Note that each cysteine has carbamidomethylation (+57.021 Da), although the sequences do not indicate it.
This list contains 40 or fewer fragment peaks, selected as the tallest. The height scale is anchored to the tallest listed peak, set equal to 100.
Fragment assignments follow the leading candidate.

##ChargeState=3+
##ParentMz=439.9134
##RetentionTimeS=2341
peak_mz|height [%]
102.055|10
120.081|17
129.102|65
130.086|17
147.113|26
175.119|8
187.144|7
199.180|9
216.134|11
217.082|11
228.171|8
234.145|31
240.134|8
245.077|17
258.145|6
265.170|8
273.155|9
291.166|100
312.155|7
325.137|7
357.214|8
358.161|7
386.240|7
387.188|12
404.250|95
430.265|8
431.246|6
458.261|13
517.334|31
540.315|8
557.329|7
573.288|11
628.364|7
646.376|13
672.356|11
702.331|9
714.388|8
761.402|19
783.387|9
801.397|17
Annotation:
147.113,y1 +K
234.145,y2 +S
291.166,y3 +G
404.250,y4 +I
517.334,y5 +I
646.376,y6 +E
761.402,y7 +N[Deamidated]
228.171,b2 +VK
357.214,b3 +E
458.261,b4 +T
557.329,b5 +V
672.356,b6 +N[Deamidated]
801.397,b7 +E
129.102,y1-H2O
130.086,y1-NH3
216.134,y2-H2O
273.155,y3-H2O
386.240,y4-H2O
628.364,y6-H2O
783.387,b7-H2O
430.265,a4
217.082,N[Deamidated]E-CO internal
240.134,KE-H2O internal
245.077,N[Deamidated]E internal
258.145,KE internal
358.161,N[Deamidated]EI internal
102.055,imm. E
Rank 1: VKETVN[Deamidated]EIIGSK
Assignment confidence: 99%
Close rivals: none in contention
Modified residues: deamidation on N6
Molecular formula: C57H100N14O21
Calculated monoisotopic mass: 1316.7187 Da
Cleavages seen: 10 of 11
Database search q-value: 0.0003
Species: Pisum sativum
Stretches of unproven order: V1-K2

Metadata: Sample species: Lathyrus oleraceus. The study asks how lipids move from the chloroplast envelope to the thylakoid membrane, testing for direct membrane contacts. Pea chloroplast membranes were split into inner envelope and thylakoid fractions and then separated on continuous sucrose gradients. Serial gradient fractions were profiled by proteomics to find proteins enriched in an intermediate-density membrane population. Digestion enzyme: trypsin. The spectra were recorded on Orbitrap Eclipse.